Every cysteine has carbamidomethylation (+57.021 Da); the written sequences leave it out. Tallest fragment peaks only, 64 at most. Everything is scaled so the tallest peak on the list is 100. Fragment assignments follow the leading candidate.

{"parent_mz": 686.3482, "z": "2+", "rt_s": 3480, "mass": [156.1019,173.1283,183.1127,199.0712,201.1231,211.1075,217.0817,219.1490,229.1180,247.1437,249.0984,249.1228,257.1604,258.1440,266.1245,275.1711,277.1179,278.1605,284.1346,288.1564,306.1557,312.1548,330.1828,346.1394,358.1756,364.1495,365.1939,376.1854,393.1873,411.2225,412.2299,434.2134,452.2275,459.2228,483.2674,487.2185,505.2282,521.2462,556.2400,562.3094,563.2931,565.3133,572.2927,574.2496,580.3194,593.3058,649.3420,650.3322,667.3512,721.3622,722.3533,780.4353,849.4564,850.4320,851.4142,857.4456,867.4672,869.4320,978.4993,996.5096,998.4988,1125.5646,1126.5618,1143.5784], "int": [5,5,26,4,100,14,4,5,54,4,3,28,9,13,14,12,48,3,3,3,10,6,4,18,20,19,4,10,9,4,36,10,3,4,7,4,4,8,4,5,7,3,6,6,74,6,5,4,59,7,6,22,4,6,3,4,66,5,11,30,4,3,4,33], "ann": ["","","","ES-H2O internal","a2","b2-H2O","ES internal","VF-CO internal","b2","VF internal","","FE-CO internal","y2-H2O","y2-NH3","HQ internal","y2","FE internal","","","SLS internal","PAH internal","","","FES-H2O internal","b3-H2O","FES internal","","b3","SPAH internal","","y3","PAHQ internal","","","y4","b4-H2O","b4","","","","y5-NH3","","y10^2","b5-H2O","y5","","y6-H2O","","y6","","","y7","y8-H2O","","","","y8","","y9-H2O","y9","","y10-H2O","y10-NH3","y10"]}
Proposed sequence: EVFESLSPAHQK
Match confidence: 0.99
PTMs: none
Theoretical neutral mass: 1370.6830 Da
Error: -0.9 ppm
Backbone bonds with an ion: 9 of 11
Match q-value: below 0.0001
Protein: Bacterial extracellular solute-binding protein, family 7 (SPO2573, Q5LQB9)
Position in protein: 253-264
Measured neutral mass: 1370.682 Da
Residues the ladder does not order: E1-V2, Q11-K12

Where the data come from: Species in the dataset: Alteromonas macleodii and Ruegeria pomeroyi DSS-3. The peptides result from digestion with trypsin. Measurements were performed with Orbitrap Fusion as the instrument.